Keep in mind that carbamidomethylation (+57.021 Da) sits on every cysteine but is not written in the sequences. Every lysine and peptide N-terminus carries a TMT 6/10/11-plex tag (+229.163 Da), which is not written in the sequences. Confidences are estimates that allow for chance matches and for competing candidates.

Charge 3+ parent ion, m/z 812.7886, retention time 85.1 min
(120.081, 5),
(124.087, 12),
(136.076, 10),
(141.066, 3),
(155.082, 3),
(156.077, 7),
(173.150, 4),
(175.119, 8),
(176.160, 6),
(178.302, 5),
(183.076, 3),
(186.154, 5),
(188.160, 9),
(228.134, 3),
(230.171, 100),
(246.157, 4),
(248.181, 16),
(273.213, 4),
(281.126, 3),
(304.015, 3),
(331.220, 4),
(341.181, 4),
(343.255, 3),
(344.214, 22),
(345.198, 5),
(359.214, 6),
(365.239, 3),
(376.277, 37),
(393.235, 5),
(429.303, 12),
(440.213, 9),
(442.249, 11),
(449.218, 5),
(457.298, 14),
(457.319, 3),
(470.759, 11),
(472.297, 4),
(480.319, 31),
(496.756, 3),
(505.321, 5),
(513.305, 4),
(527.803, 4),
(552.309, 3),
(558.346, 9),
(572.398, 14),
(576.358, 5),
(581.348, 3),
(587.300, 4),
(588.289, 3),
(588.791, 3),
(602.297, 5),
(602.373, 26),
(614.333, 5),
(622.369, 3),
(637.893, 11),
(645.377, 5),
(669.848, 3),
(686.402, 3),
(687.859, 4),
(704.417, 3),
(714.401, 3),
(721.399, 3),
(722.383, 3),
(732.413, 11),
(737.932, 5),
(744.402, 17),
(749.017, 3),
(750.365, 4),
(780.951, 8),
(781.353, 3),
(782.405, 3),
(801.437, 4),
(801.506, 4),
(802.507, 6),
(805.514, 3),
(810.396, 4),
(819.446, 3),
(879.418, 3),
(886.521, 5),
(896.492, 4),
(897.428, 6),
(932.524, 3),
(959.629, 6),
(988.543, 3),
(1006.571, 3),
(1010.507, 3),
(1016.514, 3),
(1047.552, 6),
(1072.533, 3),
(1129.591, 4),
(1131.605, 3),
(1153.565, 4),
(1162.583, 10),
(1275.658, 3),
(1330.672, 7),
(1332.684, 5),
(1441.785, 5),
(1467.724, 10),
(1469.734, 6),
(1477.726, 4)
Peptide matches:
1. NLTSSSLN(deam)DISDKPEK, confident, 99%
Formula: C96[13C]12H181N22[15N]3O37 | Monoisotopic mass: 2435.3364 Da | Precursor error: +3.1 ppm
Peak labels: {"tag ion": 230.171, "b1": 344.214, "y1": 376.277, "a2": 429.303, "b2": 457.298, "y4++": 480.319, "y2": 505.321, "b3": 558.346, "y6++": 581.348, "y3": 602.373, "y7++": 637.893, "b4": 645.377, "y8-H2O++": 686.402, "a5": 704.417, "b5-H2O": 714.401, "b5": 732.413, "y9-NH3++": 744.402, "b6-H2O": 801.437, "b6": 819.446, "y12++": 896.492, "b7": 932.524, "y4": 959.629, "b8": 1047.552, "b9": 1162.583, "b10": 1275.658, "b12": 1477.726}

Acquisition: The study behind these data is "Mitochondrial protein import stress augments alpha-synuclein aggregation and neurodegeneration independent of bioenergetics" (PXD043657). The sample was sourced from Mus musculus. Recorded for this sample: material: spinal cord, Triton X-100 insoluble fraction; extract: 0.5% Triton X-100 insoluble fraction. The sample was digested using trypsin. For these measurements the instrument was Orbitrap Fusion Lumos.